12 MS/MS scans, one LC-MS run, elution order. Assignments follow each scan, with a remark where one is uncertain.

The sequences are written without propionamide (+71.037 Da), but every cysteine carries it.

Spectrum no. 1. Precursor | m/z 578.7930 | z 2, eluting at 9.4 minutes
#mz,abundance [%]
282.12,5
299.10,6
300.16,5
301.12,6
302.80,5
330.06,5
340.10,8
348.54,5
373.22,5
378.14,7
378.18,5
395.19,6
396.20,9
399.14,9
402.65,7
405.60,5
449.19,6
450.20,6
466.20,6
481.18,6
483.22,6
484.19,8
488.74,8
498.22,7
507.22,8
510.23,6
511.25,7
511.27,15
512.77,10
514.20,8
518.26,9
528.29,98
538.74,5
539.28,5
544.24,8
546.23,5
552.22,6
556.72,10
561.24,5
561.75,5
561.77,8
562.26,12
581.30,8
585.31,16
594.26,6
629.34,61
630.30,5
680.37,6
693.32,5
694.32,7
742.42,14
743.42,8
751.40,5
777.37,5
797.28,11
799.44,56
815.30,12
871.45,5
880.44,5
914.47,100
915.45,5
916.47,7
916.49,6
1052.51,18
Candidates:
1. NQDGLTPQQR, very strong
Protein match: Hippocalcin-like protein 4 (HPCAL4, Q9UM19)
Location: 141-150
Observed mass: 1155.571 Da
Peptide ends: one end was not made by the enzyme
Fragment ions:
ion	m/z
y8	914.47
y4	528.29
y5	629.34
y7	799.44
y4-NH3	511.27
y6	742.42
y9-H2O++	512.77
b5-H2O	510.23

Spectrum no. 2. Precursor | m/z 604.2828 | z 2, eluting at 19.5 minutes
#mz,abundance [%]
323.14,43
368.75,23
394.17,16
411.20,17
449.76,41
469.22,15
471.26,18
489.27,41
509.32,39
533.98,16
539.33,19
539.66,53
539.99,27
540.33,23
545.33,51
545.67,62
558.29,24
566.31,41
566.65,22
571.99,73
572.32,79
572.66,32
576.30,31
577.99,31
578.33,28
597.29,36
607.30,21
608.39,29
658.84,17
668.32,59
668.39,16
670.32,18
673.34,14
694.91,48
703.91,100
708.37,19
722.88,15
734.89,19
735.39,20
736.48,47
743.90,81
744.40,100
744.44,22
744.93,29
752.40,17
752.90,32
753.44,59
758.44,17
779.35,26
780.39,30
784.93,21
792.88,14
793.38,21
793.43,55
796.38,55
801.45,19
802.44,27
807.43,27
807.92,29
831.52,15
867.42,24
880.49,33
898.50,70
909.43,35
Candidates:
1. EPNAQAQMYR, strong
Protein match: AP-2 complex subunit alpha-1 (AP2A1, O95782)
Location: 946-955
Observed mass: 1206.551 Da
Peptide ends: one end was not made by the enzyme
Fragment ions:
ion	m/z
y5	668.32
y6	796.38
b3-H2O	323.14
y4	597.29
y6-NH3	779.35
y7	867.42
b4-H2O	394.17
y3	469.22

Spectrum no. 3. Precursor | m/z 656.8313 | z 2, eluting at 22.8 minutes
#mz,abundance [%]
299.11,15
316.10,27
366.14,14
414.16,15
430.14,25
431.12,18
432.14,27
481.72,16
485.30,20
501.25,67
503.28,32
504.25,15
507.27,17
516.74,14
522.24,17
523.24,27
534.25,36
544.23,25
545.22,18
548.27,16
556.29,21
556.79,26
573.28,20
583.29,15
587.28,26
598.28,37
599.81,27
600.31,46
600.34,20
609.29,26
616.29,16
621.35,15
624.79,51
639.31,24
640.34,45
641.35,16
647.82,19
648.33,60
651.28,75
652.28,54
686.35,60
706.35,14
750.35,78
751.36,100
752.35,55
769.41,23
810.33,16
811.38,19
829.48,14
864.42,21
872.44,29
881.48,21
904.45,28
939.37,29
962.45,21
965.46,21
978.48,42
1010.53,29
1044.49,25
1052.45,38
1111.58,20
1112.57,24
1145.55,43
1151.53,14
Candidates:
1. NSTELQHQLDK, strong
Protein match: Early endosome antigen 1 (EEA1, Q15075)
Location: 475-485
Observed mass: 1311.648 Da
Peptide ends: one end was not made by the enzyme
Fragment ions:
ion	m/z
y5	640.34
y4	503.28
y8	1010.53
y10++	599.81
y9 13C	1112.57
y9++	556.29
y7	881.48
y9	1111.58
parent-H2O++	647.82
b4-H2O	414.16

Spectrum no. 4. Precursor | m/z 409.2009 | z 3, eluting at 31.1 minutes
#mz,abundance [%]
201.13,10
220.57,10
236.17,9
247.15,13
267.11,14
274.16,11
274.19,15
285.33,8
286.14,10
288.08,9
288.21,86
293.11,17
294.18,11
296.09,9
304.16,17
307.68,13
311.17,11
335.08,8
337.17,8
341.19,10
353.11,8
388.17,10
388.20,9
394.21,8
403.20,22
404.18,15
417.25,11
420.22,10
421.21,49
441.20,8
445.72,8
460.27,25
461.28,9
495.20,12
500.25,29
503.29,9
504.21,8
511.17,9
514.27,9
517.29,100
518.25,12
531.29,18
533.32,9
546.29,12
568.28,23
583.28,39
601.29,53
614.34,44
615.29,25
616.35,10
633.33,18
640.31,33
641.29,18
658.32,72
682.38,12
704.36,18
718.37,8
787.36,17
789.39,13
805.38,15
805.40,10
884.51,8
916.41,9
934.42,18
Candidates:
1. KYEFGES(-h2o)DLR, very weak
2. KYEFGESD(-h2o)LR, very weak
3. KYEFGE(-h2o)SDLR, very weak
The site of the modification is ambiguous.
Protein match: Cytoplasmic dynein 1 heavy chain 1 (DYNC1H1, Q14204)
Location: 4204-4213
Observed mass: 1224.581 Da
Fragment ions (first sequence):
ion	m/z
y2	288.21
y6	658.32
y5	601.29
b3	421.21
y5-H2O	583.28
y6-H2O	640.31
b4	568.28
y7++	403.20
y6-NH3	641.29
y8	934.42
internal YE	293.11
y7-H2O	787.36
b3-NH3	404.18
y7	805.38
b2-H2O	274.16
y8-H2O	916.41

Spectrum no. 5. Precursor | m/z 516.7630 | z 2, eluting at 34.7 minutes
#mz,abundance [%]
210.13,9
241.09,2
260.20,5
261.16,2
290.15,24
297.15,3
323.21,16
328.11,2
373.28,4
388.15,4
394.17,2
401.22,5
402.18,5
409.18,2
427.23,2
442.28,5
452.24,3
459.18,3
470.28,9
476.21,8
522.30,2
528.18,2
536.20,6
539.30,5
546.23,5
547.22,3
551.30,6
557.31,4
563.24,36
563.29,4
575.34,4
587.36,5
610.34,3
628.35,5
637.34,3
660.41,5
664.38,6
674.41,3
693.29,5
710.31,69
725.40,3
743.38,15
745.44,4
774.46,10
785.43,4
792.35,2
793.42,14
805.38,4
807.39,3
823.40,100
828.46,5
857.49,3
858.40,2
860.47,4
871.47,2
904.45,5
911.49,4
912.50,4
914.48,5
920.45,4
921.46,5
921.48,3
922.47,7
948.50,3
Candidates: no reliable match
Observed mass: 1031.511 Da

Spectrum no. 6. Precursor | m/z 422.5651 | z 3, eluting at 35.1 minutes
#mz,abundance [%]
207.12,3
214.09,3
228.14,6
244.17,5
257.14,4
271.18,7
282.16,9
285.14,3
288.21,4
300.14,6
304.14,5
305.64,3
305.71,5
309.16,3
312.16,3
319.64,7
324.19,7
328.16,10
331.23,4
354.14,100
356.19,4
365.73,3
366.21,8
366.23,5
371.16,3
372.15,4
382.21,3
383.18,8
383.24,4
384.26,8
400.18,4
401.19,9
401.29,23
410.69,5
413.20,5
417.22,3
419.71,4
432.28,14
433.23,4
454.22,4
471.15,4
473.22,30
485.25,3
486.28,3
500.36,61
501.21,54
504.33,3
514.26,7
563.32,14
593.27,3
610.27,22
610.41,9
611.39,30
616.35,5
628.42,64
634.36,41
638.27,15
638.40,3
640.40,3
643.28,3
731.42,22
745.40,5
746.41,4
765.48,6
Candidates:
1. QAGD(-h2o)FHQVIIR, moderate
Observed mass: 1264.673 Da
Fragment ions:
ion	m/z
b4	354.14
y5	628.42
y4	500.36
b5	501.21
y5-NH3	611.39
a5	473.22
y3	401.29
a6	610.27
b6	638.27
y3-NH3	384.26
b6++	319.64
y2-NH3	271.18
internal QV	228.14
y6	765.48
internal FHQ	413.20
y6++	383.24
y2	288.21
internal FH	285.14

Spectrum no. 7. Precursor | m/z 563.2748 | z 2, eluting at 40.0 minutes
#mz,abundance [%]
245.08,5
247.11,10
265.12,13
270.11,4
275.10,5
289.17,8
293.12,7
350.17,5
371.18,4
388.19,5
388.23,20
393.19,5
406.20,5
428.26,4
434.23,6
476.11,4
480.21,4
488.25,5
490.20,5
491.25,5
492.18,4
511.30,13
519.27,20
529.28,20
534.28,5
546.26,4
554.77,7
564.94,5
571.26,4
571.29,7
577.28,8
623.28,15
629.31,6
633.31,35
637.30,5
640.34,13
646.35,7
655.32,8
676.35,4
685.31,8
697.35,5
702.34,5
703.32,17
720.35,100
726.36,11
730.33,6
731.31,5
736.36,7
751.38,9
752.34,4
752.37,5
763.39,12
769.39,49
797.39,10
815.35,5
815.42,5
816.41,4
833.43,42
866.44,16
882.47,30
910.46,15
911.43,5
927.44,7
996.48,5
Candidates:
1. EYLSNMVGGR, very strong
Protein match: Bleomycin hydrolase (BLMH, Q13867)
Location: 287-296
Observed mass: 1124.535 Da
Peptide ends: one end was not made by the enzyme
Fragment ions:
ion	m/z
y7	720.35
y8	833.43
y6	633.31
y4	388.23
y5	519.27
y7-NH3	703.32
a2	265.12
y3	289.17
b2	293.12
y7-H2O	702.34
y9	996.48
b2-H2O	275.10
b3-H2O	388.19
b3	406.20
y8-H2O	815.42
y8-NH3	816.41

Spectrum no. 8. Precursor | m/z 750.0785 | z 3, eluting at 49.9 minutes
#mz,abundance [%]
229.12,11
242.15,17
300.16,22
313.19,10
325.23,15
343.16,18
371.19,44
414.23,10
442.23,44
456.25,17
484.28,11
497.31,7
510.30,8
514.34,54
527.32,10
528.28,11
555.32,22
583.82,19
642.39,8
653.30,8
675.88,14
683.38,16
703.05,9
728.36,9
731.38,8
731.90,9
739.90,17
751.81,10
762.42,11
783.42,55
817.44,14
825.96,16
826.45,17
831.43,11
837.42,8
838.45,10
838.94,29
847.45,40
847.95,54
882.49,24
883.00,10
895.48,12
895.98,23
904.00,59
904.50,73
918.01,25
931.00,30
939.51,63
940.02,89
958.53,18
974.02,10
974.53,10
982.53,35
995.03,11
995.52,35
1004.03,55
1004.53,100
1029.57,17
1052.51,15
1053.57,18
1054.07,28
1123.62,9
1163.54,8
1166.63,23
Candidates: no peptide assigned
Observed mass: 2247.214 Da

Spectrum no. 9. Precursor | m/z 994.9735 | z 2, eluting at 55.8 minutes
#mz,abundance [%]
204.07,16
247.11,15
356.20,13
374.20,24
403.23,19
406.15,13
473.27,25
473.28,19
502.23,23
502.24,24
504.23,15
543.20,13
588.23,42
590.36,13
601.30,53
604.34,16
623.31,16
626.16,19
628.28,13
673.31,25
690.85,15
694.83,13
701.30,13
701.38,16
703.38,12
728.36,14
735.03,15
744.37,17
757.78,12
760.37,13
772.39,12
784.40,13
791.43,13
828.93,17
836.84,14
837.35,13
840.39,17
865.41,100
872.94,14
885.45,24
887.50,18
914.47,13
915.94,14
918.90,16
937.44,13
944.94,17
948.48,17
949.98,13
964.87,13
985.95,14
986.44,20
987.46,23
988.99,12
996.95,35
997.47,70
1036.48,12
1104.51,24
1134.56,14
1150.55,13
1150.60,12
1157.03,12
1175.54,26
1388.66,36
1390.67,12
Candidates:
1. DESGQALLAAGHYASDEVR, moderate
Observed mass: 1987.932 Da
Fragment ions:
ion	m/z
b6	588.23
y11	1175.54
y10	1104.51
b9	885.45
y3	403.23
y17++	872.94
y14-NH3++	728.36
b12	1150.55

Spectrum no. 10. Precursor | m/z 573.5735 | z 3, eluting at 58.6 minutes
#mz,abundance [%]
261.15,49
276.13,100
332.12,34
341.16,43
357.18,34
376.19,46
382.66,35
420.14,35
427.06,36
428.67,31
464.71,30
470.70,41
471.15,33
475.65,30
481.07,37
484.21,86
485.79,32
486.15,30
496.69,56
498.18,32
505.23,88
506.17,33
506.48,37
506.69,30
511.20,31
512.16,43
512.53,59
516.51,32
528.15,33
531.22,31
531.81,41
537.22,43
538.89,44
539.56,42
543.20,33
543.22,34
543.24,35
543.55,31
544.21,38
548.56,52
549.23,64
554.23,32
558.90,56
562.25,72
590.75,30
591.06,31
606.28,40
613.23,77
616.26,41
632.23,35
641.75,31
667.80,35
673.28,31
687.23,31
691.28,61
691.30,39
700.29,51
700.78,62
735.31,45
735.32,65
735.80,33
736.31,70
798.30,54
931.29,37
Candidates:
1. FQIQDISVETEDNK plus an iron(III) ion in place of three protons (+52.911 Da), site not determined, strong
Observed mass: 1717.699 Da
Fragment ions:
ion	m/z
b2	276.13
y4	505.23
y6	735.32
b6	798.30
y2	261.15
y3	376.19
y5	606.28

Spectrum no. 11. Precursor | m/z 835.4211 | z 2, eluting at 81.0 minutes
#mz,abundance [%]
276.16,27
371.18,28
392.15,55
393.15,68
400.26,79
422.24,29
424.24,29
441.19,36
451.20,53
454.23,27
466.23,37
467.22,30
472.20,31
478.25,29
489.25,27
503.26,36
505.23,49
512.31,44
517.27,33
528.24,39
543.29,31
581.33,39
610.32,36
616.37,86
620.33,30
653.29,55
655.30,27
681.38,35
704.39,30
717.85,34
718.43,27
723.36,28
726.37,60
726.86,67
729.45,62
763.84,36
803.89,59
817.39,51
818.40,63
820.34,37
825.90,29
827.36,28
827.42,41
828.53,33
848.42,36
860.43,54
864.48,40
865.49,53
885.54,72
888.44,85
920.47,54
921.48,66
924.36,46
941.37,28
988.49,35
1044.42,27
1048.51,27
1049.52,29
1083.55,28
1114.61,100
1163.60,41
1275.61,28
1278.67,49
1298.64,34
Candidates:
1. FACYNDGVINLLEK, very strong
Protein match: Clathrin coat assembly protein AP180 (SNAP91, O60641)
Location: 208-221
Observed mass: 1668.828 Da
Peptide ends: one end was not made by the enzyme
Fragment ions:
ion	m/z
y10	1114.61
y5	616.37
y8	885.54
b3	393.15
y6	729.45
y12++	726.37
b8-NH3	924.36
y12-NH3++	717.85
y7	828.53
b8	941.37
y2	276.16

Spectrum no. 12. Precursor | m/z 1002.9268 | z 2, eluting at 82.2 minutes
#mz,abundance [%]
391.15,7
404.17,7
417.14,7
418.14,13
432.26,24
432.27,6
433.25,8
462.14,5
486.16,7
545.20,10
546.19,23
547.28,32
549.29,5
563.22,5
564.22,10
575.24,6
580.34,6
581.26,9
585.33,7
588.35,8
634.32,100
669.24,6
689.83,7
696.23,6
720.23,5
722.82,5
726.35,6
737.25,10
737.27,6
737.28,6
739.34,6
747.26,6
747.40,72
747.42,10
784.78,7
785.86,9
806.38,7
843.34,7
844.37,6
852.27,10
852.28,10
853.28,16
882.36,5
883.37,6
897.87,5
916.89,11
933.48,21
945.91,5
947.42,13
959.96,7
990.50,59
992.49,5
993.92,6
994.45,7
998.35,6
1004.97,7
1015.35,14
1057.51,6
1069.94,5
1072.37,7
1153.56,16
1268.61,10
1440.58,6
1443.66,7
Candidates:
1. N(deam)GFDQCDYGWLSDASVR, strong
Protein match: Versican core protein (VCAN, P13611)
Location: 289-305
Observed mass: 2003.839 Da
Fragment ions:
ion	m/z
y6	634.32
y7	747.40
y9	990.50
y5	547.28
y4	432.26
b5-NH3	546.19
y8	933.48
y10	1153.56
b8	1015.35
y15++	916.89
b6	737.25
y11	1268.61
b5-H2O	545.20
b7	852.28
y13++	785.86
b4-H2O	417.14
b9	1072.37
parent-H2O++	993.92
b12-H2O	1440.58
b5	563.22
b6-NH3	720.23

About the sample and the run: In terms of species, the sample is from Homo sapiens. Conditions of this sample: material: cerebral cortex; clinical group: Alzheimer disease; extract: sarkosyl-insoluble fraction. Digestion of the proteins employed trypsin. Acquisition instrument: timsTOF Pro.